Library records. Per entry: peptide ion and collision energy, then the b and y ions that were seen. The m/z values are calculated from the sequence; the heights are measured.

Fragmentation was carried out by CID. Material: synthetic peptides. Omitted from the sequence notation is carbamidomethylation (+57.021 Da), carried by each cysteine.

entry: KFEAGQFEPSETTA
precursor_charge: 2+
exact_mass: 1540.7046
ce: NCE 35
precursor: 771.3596
msms:
- {mz: 276.171, intensity: 1, label: "b2"}
- {mz: 292.150, intensity: 3, label: "y3"}
- {mz: 405.213, intensity: 3, label: "b3"}
- {mz: 421.193, intensity: 1, label: "y4"}
- {mz: 469.224, intensity: 1, label: "b8 2+"}
- {mz: 476.250, intensity: 3, label: "b4"}
- {mz: 508.225, intensity: 1, label: "y5"}
- {mz: 533.272, intensity: 3, label: "b5"}
- {mz: 561.267, intensity: 1, label: "b10 2+"}
- {mz: 605.278, intensity: 75, label: "y6"}
- {mz: 625.788, intensity: 4, label: "b11 2+"}
- {mz: 661.330, intensity: 12, label: "b6"}
- {mz: 676.312, intensity: 20, label: "b12 2+"}
- {mz: 726.836, intensity: 43, label: "b13 2+"}
- {mz: 734.320, intensity: 14, label: "y7"}
- {mz: 808.399, intensity: 21, label: "b7"}
- {mz: 881.389, intensity: 9, label: "y8"}
- {mz: 937.441, intensity: 100, label: "b8"}
- {mz: 1009.447, intensity: 2, label: "y9"}
- {mz: 1034.494, intensity: 2, label: "b9"}
- {mz: 1066.469, intensity: 4, label: "y10"}
- {mz: 1121.526, intensity: 4, label: "b10"}
- {mz: 1137.506, intensity: 5, label: "y11"}
- {mz: 1250.569, intensity: 16, label: "b11"}
- {mz: 1266.548, intensity: 1, label: "y12"}
- {mz: 1351.616, intensity: 12, label: "b12"}
- {mz: 1413.617, intensity: 1, label: "y13"}
- {mz: 1452.664, intensity: 1, label: "b13"}

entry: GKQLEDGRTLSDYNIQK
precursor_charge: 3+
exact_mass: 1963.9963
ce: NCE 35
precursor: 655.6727
msms:
- {mz: 186.124, intensity: 2, label: "b2"}
- {mz: 214.137, intensity: 1, label: "b4 2+"}
- {mz: 275.171, intensity: 2, label: "y2"}
- {mz: 314.182, intensity: 5, label: "b3"}
- {mz: 333.184, intensity: 1, label: "y5 2+"}
- {mz: 336.172, intensity: 1, label: "b6 2+"}
- {mz: 388.255, intensity: 1, label: "y3"}
- {mz: 427.266, intensity: 4, label: "b4"}
- {mz: 434.214, intensity: 1, label: "y7 2+"}
- {mz: 442.733, intensity: 2, label: "b8 2+"}
- {mz: 493.257, intensity: 2, label: "b9 2+"}
- {mz: 502.298, intensity: 2, label: "y4"}
- {mz: 541.280, intensity: 2, label: "y9 2+"}
- {mz: 549.799, intensity: 11, label: "b10 2+"}
- {mz: 556.309, intensity: 4, label: "b5"}
- {mz: 593.315, intensity: 4, label: "b11 2+"}
- {mz: 619.330, intensity: 2, label: "y10 2+"}
- {mz: 647.841, intensity: 33, label: "y11 2+"}
- {mz: 650.828, intensity: 1, label: "b12 2+"}
- {mz: 665.362, intensity: 16, label: "y5"}
- {mz: 671.336, intensity: 14, label: "b6"}
- {mz: 705.355, intensity: 22, label: "y12 2+"}
- {mz: 728.357, intensity: 1, label: "b7"}
- {mz: 732.360, intensity: 3, label: "b13 2+"}
- {mz: 769.876, intensity: 35, label: "y13 2+"}
- {mz: 780.389, intensity: 5, label: "y6"}
- {mz: 789.381, intensity: 16, label: "b14 2+"}
- {mz: 826.418, intensity: 82, label: "y14 2+"}
- {mz: 845.923, intensity: 11, label: "b15 2+"}
- {mz: 867.421, intensity: 14, label: "y7"}
- {mz: 884.458, intensity: 1, label: "b8"}
- {mz: 890.447, intensity: 100, label: "y15 2+"}
- {mz: 909.953, intensity: 14, label: "b16 2+"}
- {mz: 954.495, intensity: 1, label: "y16 2+"}
- {mz: 980.505, intensity: 2, label: "y8"}
- {mz: 985.506, intensity: 1, label: "b9"}
- {mz: 1081.552, intensity: 2, label: "y9"}
- {mz: 1098.590, intensity: 2, label: "b10"}
- {mz: 1185.622, intensity: 1, label: "b11"}
- {mz: 1237.654, intensity: 1, label: "y10"}
- {mz: 1294.675, intensity: 1, label: "y11"}
- {mz: 1300.649, intensity: 1, label: "b12"}
- {mz: 1409.702, intensity: 1, label: "y12"}
- {mz: 1463.713, intensity: 1, label: "b13"}
- {mz: 1577.755, intensity: 1, label: "b14"}
- {mz: 1690.839, intensity: 1, label: "b15"}

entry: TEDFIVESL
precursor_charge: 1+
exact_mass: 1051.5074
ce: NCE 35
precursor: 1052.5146
msms:
- {mz: 346.124, intensity: 7, label: "b3"}
- {mz: 348.177, intensity: 2, label: "y3"}
- {mz: 447.245, intensity: 7, label: "y4"}
- {mz: 493.193, intensity: 10, label: "b4"}
- {mz: 560.329, intensity: 10, label: "y5"}
- {mz: 606.277, intensity: 40, label: "b5"}
- {mz: 705.345, intensity: 68, label: "b6"}
- {mz: 707.397, intensity: 6, label: "y6"}
- {mz: 822.424, intensity: 11, label: "y7"}
- {mz: 834.388, intensity: 100, label: "b7"}
- {mz: 921.420, intensity: 87, label: "b8"}
- {mz: 951.467, intensity: 1, label: "y8"}

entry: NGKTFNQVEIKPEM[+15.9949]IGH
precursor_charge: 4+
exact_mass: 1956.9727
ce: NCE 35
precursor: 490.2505
msms:
- {mz: 156.077, intensity: 3, label: "y1"}
- {mz: 172.072, intensity: 1, label: "b2"}
- {mz: 201.111, intensity: 1, label: "b4 2+"}
- {mz: 213.098, intensity: 1, label: "y2"}
- {mz: 237.112, intensity: 1, label: "y4 2+"}
- {mz: 276.474, intensity: 1, label: "y7 3+"}
- {mz: 300.167, intensity: 2, label: "b3"}
- {mz: 326.182, intensity: 2, label: "y3"}
- {mz: 331.666, intensity: 2, label: "b6 2+"}
- {mz: 350.160, intensity: 1, label: "y6 2+"}
- {mz: 357.183, intensity: 1, label: "y9 3+"}
- {mz: 390.206, intensity: 8, label: "y10 3+"}
- {mz: 395.696, intensity: 21, label: "b7 2+"}
- {mz: 401.214, intensity: 1, label: "b4"}
- {mz: 414.208, intensity: 8, label: "y7 2+"}
- {mz: 432.892, intensity: 6, label: "y11 3+"}
- {mz: 445.230, intensity: 15, label: "b8 2+"}
- {mz: 470.750, intensity: 24, label: "y8 2+"}
- {mz: 470.906, intensity: 24, label: "y12 3+"}
- {mz: 473.218, intensity: 5, label: "y4"}
- {mz: 509.751, intensity: 2, label: "b9 2+"}
- {mz: 519.929, intensity: 2, label: "y13 3+"}
- {mz: 535.271, intensity: 100, label: "y9 2+"}
- {mz: 548.283, intensity: 3, label: "b5"}
- {mz: 553.612, intensity: 5, label: "y14 3+"}
- {mz: 566.293, intensity: 2, label: "b10 2+"}
- {mz: 584.805, intensity: 47, label: "y10 2+"}
- {mz: 596.310, intensity: 6, label: "y15 3+"}
- {mz: 601.642, intensity: 5, label: "b16 3+"}
- {mz: 602.260, intensity: 4, label: "y5"}
- {mz: 615.317, intensity: 6, label: "y16 3+"}
- {mz: 630.341, intensity: 2, label: "b11 2+"}
- {mz: 648.834, intensity: 3, label: "y11 2+"}
- {mz: 662.326, intensity: 4, label: "b6"}
- {mz: 699.313, intensity: 2, label: "y6"}
- {mz: 705.856, intensity: 1, label: "y12 2+"}
- {mz: 779.390, intensity: 1, label: "y13 2+"}
- {mz: 790.384, intensity: 7, label: "b7"}
- {mz: 827.408, intensity: 1, label: "y7"}
- {mz: 873.448, intensity: 1, label: "b15 2+"}
- {mz: 889.453, intensity: 1, label: "b8"}
- {mz: 893.961, intensity: 1, label: "y15 2+"}
- {mz: 940.492, intensity: 1, label: "y8"}
- {mz: 1018.495, intensity: 1, label: "b9"}
- {mz: 1069.535, intensity: 1, label: "y9"}

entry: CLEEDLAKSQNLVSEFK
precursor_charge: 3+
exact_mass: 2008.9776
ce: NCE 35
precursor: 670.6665
msms:
- {mz: 212.116, intensity: 1, label: "y3 2+"}
- {mz: 274.122, intensity: 6, label: "b2"}
- {mz: 294.181, intensity: 5, label: "y2"}
- {mz: 305.166, intensity: 1, label: "y5 2+"}
- {mz: 403.165, intensity: 7, label: "b3"}
- {mz: 418.729, intensity: 1, label: "y7 2+"}
- {mz: 423.224, intensity: 1, label: "y3"}
- {mz: 480.229, intensity: 1, label: "b8 2+"}
- {mz: 482.759, intensity: 1, label: "y8 2+"}
- {mz: 510.256, intensity: 7, label: "y4"}
- {mz: 523.745, intensity: 1, label: "b9 2+"}
- {mz: 526.275, intensity: 1, label: "y9 2+"}
- {mz: 532.207, intensity: 3, label: "b4"}
- {mz: 587.774, intensity: 2, label: "b10 2+"}
- {mz: 590.322, intensity: 7, label: "y10 2+"}
- {mz: 609.324, intensity: 11, label: "y5"}
- {mz: 625.841, intensity: 7, label: "y11 2+"}
- {mz: 644.796, intensity: 2, label: "b11 2+"}
- {mz: 647.234, intensity: 3, label: "b5"}
- {mz: 682.383, intensity: 6, label: "y12 2+"}
- {mz: 701.338, intensity: 3, label: "b12 2+"}
- {mz: 722.408, intensity: 4, label: "y6"}
- {mz: 739.896, intensity: 19, label: "y13 2+"}
- {mz: 750.872, intensity: 1, label: "b13 2+"}
- {mz: 760.318, intensity: 3, label: "b6"}
- {mz: 794.388, intensity: 1, label: "b14 2+"}
- {mz: 804.417, intensity: 30, label: "y14 2+"}
- {mz: 831.355, intensity: 4, label: "b7"}
- {mz: 836.451, intensity: 7, label: "y7"}
- {mz: 858.909, intensity: 1, label: "b15 2+"}
- {mz: 868.939, intensity: 100, label: "y15 2+"}
- {mz: 925.481, intensity: 4, label: "y16 2+"}
- {mz: 932.443, intensity: 1, label: "b16 2+"}
- {mz: 959.450, intensity: 1, label: "b8"}
- {mz: 964.510, intensity: 1, label: "y8"}
- {mz: 1046.482, intensity: 1, label: "b9"}
- {mz: 1051.542, intensity: 5, label: "y9"}
- {mz: 1174.541, intensity: 1, label: "b10"}
- {mz: 1179.637, intensity: 1, label: "y10"}
- {mz: 1250.674, intensity: 1, label: "y11"}
- {mz: 1288.584, intensity: 1, label: "b11"}
- {mz: 1363.758, intensity: 1, label: "y12"}
- {mz: 1401.668, intensity: 1, label: "b12"}
- {mz: 1587.768, intensity: 1, label: "b14"}

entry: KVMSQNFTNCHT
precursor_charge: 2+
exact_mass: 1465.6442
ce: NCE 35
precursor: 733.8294
msms:
- {mz: 228.171, intensity: 1, label: "b2"}
- {mz: 257.124, intensity: 4, label: "y2"}
- {mz: 359.211, intensity: 5, label: "b3"}
- {mz: 390.161, intensity: 2, label: "y6 2+"}
- {mz: 417.155, intensity: 5, label: "y3"}
- {mz: 418.210, intensity: 1, label: "b7 2+"}
- {mz: 446.243, intensity: 2, label: "b4"}
- {mz: 447.182, intensity: 2, label: "y7 2+"}
- {mz: 511.211, intensity: 2, label: "y8 2+"}
- {mz: 531.198, intensity: 11, label: "y4"}
- {mz: 554.727, intensity: 2, label: "y9 2+"}
- {mz: 574.302, intensity: 6, label: "b5"}
- {mz: 620.248, intensity: 7, label: "y10 2+"}
- {mz: 632.246, intensity: 18, label: "y5"}
- {mz: 669.782, intensity: 10, label: "y11 2+"}
- {mz: 674.300, intensity: 100, label: "b11 2+"}
- {mz: 688.345, intensity: 15, label: "b6"}
- {mz: 779.314, intensity: 7, label: "y6"}
- {mz: 835.413, intensity: 7, label: "b7"}
- {mz: 893.357, intensity: 11, label: "y7"}
- {mz: 936.461, intensity: 8, label: "b8"}
- {mz: 1021.416, intensity: 4, label: "y8"}
- {mz: 1050.504, intensity: 5, label: "b9"}
- {mz: 1108.448, intensity: 15, label: "y9"}
- {mz: 1210.534, intensity: 10, label: "b10"}
- {mz: 1239.488, intensity: 14, label: "y10"}
- {mz: 1338.557, intensity: 9, label: "y11"}
- {mz: 1347.593, intensity: 1, label: "b11"}

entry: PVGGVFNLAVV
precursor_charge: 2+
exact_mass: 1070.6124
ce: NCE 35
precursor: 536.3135
msms:
- {mz: 197.128, intensity: 3, label: "b2"}
- {mz: 217.155, intensity: 46, label: "y2"}
- {mz: 254.150, intensity: 5, label: "b3"}
- {mz: 288.192, intensity: 6, label: "y3"}
- {mz: 311.171, intensity: 1, label: "b4"}
- {mz: 410.240, intensity: 10, label: "b5"}
- {mz: 515.319, intensity: 8, label: "y5"}
- {mz: 557.308, intensity: 6, label: "b6"}
- {mz: 662.387, intensity: 10, label: "y6"}
- {mz: 671.351, intensity: 13, label: "b7"}
- {mz: 761.456, intensity: 11, label: "y7"}
- {mz: 784.435, intensity: 10, label: "b8"}
- {mz: 818.477, intensity: 1, label: "y8"}
- {mz: 855.472, intensity: 100, label: "b9"}
- {mz: 954.541, intensity: 100, label: "b10"}

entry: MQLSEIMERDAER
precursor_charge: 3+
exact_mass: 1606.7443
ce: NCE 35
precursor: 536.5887
msms:
- {mz: 175.119, intensity: 1, label: "y1"}
- {mz: 260.106, intensity: 11, label: "b2"}
- {mz: 323.667, intensity: 1, label: "y5 2+"}
- {mz: 373.190, intensity: 3, label: "b3"}
- {mz: 375.199, intensity: 1, label: "y3"}
- {mz: 388.188, intensity: 1, label: "y6 2+"}
- {mz: 453.709, intensity: 2, label: "y7 2+"}
- {mz: 460.222, intensity: 1, label: "b4"}
- {mz: 490.226, intensity: 1, label: "y4"}
- {mz: 510.251, intensity: 3, label: "y8 2+"}
- {mz: 574.772, intensity: 2, label: "y9 2+"}
- {mz: 589.265, intensity: 1, label: "b5"}
- {mz: 617.284, intensity: 1, label: "b10 2+"}
- {mz: 618.288, intensity: 26, label: "y10 2+"}
- {mz: 646.327, intensity: 1, label: "y5"}
- {mz: 652.802, intensity: 1, label: "b11 2+"}
- {mz: 674.830, intensity: 100, label: "y11 2+"}
- {mz: 702.349, intensity: 1, label: "b6"}
- {mz: 717.324, intensity: 1, label: "b12 2+"}
- {mz: 738.859, intensity: 20, label: "y12 2+"}
- {mz: 775.369, intensity: 1, label: "y6"}
- {mz: 833.390, intensity: 1, label: "b7"}
- {mz: 906.410, intensity: 1, label: "y7"}

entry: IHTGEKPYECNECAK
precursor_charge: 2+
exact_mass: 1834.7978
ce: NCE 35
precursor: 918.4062
msms:
- {mz: 352.198, intensity: 8, label: "b3"}
- {mz: 378.181, intensity: 6, label: "y3"}
- {mz: 409.219, intensity: 2, label: "b4"}
- {mz: 507.223, intensity: 1, label: "y4"}
- {mz: 537.205, intensity: 1, label: "y8 2+"}
- {mz: 538.262, intensity: 17, label: "b5"}
- {mz: 585.731, intensity: 1, label: "y9 2+"}
- {mz: 608.277, intensity: 2, label: "b10 2+"}
- {mz: 621.266, intensity: 3, label: "y5"}
- {mz: 649.779, intensity: 7, label: "y10 2+"}
- {mz: 665.298, intensity: 1, label: "b11 2+"}
- {mz: 666.357, intensity: 15, label: "b6"}
- {mz: 714.300, intensity: 1, label: "y11 2+"}
- {mz: 742.811, intensity: 3, label: "y12 2+"}
- {mz: 763.410, intensity: 5, label: "b7"}
- {mz: 781.297, intensity: 13, label: "y6"}
- {mz: 793.335, intensity: 42, label: "y13 2+"}
- {mz: 809.835, intensity: 6, label: "b13 2+"}
- {mz: 845.353, intensity: 18, label: "b14 2+"}
- {mz: 861.864, intensity: 18, label: "y14 2+"}
- {mz: 910.339, intensity: 43, label: "y7"}
- {mz: 926.473, intensity: 2, label: "b8"}
- {mz: 1055.516, intensity: 10, label: "b9"}
- {mz: 1073.403, intensity: 7, label: "y8"}
- {mz: 1170.455, intensity: 100, label: "y9"}
- {mz: 1215.546, intensity: 3, label: "b10"}
- {mz: 1298.550, intensity: 20, label: "y10"}
- {mz: 1329.589, intensity: 4, label: "b11"}
- {mz: 1427.593, intensity: 2, label: "y11"}
- {mz: 1458.632, intensity: 7, label: "b12"}
- {mz: 1484.615, intensity: 17, label: "y12"}
- {mz: 1585.662, intensity: 17, label: "y13"}
- {mz: 1618.662, intensity: 1, label: "b13"}
- {mz: 1689.700, intensity: 1, label: "b14"}

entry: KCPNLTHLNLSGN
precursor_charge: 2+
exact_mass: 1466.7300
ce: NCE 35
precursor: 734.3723
msms:
- {mz: 277.114, intensity: 8, label: "y3"}
- {mz: 289.133, intensity: 15, label: "b2"}
- {mz: 386.186, intensity: 1, label: "b3"}
- {mz: 390.198, intensity: 9, label: "y4"}
- {mz: 426.213, intensity: 5, label: "b7 2+"}
- {mz: 428.220, intensity: 3, label: "y8 2+"}
- {mz: 482.755, intensity: 8, label: "b8 2+"}
- {mz: 500.229, intensity: 3, label: "b4"}
- {mz: 504.241, intensity: 16, label: "y5"}
- {mz: 539.777, intensity: 36, label: "b9 2+"}
- {mz: 590.309, intensity: 5, label: "y11 2+"}
- {mz: 596.319, intensity: 100, label: "b10 2+"}
- {mz: 613.313, intensity: 19, label: "b5"}
- {mz: 617.325, intensity: 22, label: "y6"}
- {mz: 639.835, intensity: 65, label: "b11 2+"}
- {mz: 668.346, intensity: 71, label: "b12 2+"}
- {mz: 670.325, intensity: 59, label: "y12 2+"}
- {mz: 714.360, intensity: 18, label: "b6"}
- {mz: 754.384, intensity: 28, label: "y7"}
- {mz: 851.419, intensity: 30, label: "b7"}
- {mz: 855.432, intensity: 34, label: "y8"}
- {mz: 964.503, intensity: 43, label: "b8"}
- {mz: 968.516, intensity: 7, label: "y9"}
- {mz: 1078.546, intensity: 21, label: "b9"}
- {mz: 1082.559, intensity: 3, label: "y10"}
- {mz: 1179.612, intensity: 78, label: "y11"}
- {mz: 1191.630, intensity: 15, label: "b10"}
- {mz: 1278.662, intensity: 2, label: "b11"}
- {mz: 1335.684, intensity: 1, label: "b12"}
- {mz: 1339.642, intensity: 15, label: "y12"}